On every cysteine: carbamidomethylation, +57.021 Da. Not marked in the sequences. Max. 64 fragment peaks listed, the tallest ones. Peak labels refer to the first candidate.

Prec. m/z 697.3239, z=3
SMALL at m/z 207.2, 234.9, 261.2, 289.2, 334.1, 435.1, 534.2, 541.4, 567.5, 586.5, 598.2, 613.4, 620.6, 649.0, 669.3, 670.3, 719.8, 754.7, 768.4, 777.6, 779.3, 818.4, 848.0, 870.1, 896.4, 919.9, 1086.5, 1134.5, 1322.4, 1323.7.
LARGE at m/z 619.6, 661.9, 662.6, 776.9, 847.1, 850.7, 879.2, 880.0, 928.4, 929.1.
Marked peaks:
y10++: 613.4
y11++ +P: 661.9
y13++ +DD: 776.9
y14++ +M(ox): 850.7
y14+++: 567.5
y15++ +G: 879.2
y15+++: 586.5
y16++ +V: 928.4
y16+++: 619.6
b2 +SF: 234.9
b3 +V: 334.1
b7: 768.4
y15-H2O++: 870.1
b8-H2O: 847.1
a2: 207.2
b8-H2O M+1: 848.0
Proposed sequence: SFVGM(ox)DDPAM(ox)LDKYNINK (very strong, 99%)
PTMs: oxidation on M5 and oxidation on M10
Formula: C90H140N22O31S2
Calculated monoisotopic mass: 2088.9496 Da
Error: +0.1 ppm
Explained intensity: 71%
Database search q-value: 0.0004
Neutral mass: 2088.950 Da
Residues whose order the peaks leave open: S1-F2, A9-K18

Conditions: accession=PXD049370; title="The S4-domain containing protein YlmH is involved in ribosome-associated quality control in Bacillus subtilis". Species: Bacillus subtilis subsp. subtilis str. 168. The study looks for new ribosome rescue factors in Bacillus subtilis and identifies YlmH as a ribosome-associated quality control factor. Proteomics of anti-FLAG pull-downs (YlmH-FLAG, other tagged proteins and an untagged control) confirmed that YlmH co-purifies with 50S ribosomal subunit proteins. Conditions of this sample: strain: 168; material: cells; medium: LB; extract: anti-FLAG affinity pull-down, in-gel tryptic digest. Protease: trypsin. Data acquired on Q Exactive Plus. Fragment tolerance: 0.5 m/z.